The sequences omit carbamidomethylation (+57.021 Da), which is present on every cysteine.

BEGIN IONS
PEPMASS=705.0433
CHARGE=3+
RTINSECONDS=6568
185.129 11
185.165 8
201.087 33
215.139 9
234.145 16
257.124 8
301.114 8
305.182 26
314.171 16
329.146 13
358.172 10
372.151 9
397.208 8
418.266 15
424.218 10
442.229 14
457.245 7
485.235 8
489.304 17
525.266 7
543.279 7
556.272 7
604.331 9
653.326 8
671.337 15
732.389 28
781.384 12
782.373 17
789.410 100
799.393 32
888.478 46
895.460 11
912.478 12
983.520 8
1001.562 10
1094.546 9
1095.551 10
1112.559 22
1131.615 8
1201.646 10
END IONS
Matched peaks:
ion	m/z
y9	789.410
y10	888.478
int AE	201.087
b7	799.393
y8	732.389
y3	305.182
b10	1112.559
b7-NH3	782.373
y5	489.304
y2	234.145
int AEI	314.171
b6	671.337
y4	418.266
b4	442.229
b3	329.146
b7-H2O	781.384
b8	912.478
b8-NH3	895.460
int IA	185.129
b10-H2O iso1	1095.551
y11	1001.562
int TQQ	358.172
b4-H2O	424.218
y13	1201.646
int IT	215.139
b10-H2O	1094.546
y6	604.331
int GGAD	301.114
b6-H2O	653.326
b9	983.520
int QQ	257.124
b5-H2O	525.266
b5	543.279
Candidate peptides:
1. QAEITQQIAEIVGGADALASK [99%]
PTMs: none | Elemental formula: C90H153N25O33 | Precursor mass error: +0.9 ppm | Intensity explained: 91% | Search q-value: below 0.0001 | Precursor neutral mass: 2112.108 Da

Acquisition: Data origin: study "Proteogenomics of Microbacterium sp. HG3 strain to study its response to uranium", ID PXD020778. The sample originates from Microbacterium sp. Conditions of this sample: strain: HG3. The proteins underwent trypsin digestion. The instrument in this experiment was Q Exactive HF.